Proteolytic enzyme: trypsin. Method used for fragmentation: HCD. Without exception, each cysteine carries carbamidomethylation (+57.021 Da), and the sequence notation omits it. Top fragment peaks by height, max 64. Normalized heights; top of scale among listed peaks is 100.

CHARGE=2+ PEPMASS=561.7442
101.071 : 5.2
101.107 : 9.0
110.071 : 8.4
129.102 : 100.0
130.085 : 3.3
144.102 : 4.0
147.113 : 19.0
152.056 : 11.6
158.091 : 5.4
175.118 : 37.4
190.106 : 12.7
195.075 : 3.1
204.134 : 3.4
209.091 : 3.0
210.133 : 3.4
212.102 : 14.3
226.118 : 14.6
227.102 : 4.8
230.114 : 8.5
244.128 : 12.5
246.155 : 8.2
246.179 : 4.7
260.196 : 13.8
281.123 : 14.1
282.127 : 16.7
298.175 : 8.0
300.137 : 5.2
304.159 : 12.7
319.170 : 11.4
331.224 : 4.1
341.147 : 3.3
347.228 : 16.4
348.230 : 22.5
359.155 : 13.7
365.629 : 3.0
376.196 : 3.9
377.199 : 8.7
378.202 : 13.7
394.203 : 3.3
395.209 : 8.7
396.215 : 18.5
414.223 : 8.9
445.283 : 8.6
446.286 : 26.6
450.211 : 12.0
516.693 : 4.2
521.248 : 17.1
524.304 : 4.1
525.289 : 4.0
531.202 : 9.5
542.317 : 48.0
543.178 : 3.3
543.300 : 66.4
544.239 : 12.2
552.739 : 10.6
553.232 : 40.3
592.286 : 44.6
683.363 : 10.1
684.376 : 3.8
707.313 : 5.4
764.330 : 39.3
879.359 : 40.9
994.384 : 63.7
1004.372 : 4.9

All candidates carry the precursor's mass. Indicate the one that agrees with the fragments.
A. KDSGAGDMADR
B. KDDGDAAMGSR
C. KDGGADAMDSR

B = KDDGDAAMGSR. How many b and y ions does each candidate match? 5 for A, 12 for B and 5 for C.

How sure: very high
Annotation:
- a1, 101.107
- y1-NH3, 158.091
- y1, 175.118
- b2-H2O, 226.118
- b2-NH3, 227.102
- b2, 244.128
- y3, 319.170
- b3-H2O, 341.147
- b3, 359.155
- y4, 450.211
- y5, 521.248
- b5, 531.202
- precursor-H2O²⁺, 552.739
- precursor-NH3²⁺, 553.232
- y6, 592.286
- y7, 707.313
- y8, 764.330
- y9, 879.359
- y10, 994.384